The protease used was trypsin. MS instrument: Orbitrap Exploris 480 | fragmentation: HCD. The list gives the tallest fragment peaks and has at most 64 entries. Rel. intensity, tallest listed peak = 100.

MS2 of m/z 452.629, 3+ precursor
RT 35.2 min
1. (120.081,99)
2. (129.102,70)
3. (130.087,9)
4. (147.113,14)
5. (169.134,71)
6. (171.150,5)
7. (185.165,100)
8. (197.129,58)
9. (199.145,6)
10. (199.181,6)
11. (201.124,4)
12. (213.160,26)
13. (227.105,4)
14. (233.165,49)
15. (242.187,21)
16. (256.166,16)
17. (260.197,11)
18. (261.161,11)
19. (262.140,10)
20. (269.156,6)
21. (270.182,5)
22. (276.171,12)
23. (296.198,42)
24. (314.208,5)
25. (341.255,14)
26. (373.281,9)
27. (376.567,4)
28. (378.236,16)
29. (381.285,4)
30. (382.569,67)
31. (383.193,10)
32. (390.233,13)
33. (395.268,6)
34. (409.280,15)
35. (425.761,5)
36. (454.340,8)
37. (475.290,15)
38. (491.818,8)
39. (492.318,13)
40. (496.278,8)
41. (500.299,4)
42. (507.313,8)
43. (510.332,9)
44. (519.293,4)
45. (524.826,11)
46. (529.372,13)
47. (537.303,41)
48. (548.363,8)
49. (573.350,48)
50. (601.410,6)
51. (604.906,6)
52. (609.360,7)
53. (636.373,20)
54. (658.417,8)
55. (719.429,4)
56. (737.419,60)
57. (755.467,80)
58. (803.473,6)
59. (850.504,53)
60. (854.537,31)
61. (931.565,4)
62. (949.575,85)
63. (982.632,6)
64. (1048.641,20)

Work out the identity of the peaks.
- 147.113: y1 +K
- 260.197: y2 +L
- 373.281: y3 +I
- 529.372: y5 +GV
- 658.417: y6 +E
- 755.467: y7 +P
- 378.236: y7++
- 854.537: y8 +V
- 982.632: y9 +K
- 491.818: y9++
- 548.363: y10++ +I
- 604.906: y11++ +L
- 261.161: b2 +FL
- 601.410: b5 +IKV
- 129.102: y1-H2O
- 130.087: y1-NH3
- 242.187: y2-H2O
- 454.340: y4-H2O
- 233.165: a2
- 270.182: int(GVI)
- 341.255: int(IKV)
- 383.193: int(VPEG)
- 496.278: int(PEGVI)
- 609.360: int(PEGVIL)
- 120.081: imm F

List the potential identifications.
FLIKVPEGVILK, secure
Likely also present: VLPVVITVFKDK, 3+, precursor 453.29. Ions: b2 213.160, y2 262.140, y3 390.233, b4 409.280, y4 537.303, y5 636.373, y6 737.419, y7 850.504, y8 949.575, y9 1048.641